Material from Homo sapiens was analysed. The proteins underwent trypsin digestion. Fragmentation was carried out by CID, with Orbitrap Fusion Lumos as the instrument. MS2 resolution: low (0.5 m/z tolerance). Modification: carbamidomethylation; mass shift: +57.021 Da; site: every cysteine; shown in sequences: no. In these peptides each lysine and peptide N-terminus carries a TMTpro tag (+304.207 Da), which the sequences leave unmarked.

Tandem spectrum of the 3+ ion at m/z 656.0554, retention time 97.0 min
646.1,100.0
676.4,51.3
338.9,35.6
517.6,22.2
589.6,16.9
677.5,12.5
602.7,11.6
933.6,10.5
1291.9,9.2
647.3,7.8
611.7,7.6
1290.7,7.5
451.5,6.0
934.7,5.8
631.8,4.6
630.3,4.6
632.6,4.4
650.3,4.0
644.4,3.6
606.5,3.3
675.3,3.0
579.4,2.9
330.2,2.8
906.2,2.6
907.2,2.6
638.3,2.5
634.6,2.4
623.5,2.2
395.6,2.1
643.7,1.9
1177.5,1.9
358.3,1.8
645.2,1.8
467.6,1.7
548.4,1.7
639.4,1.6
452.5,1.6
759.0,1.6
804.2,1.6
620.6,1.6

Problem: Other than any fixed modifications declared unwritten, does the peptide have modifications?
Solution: No.

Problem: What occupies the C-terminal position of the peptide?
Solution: It is lysine (K).

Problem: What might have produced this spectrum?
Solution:
  LSAEVEPFIPQK (confidence 0.99)

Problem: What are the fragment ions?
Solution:
m/z 338.9: y3++
m/z 451.5: y1+
m/z 452.5: y1+ iso1
m/z 517.6: y6++
m/z 579.4: y2+
m/z 589.6: b8++
m/z 646.1: b9++
m/z 650.3: precursor-H2O+++
m/z 676.4: y3+
m/z 677.5: y3+ iso1
m/z 933.6: b6+
m/z 934.7: b6+ iso1
m/z 1290.7: b9+

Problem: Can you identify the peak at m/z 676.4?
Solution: m/z 676.4 is due to y3+, that is, the last 3 residues (PQK), charge 1+.

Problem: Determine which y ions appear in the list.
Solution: y1, y2, y3 and y6.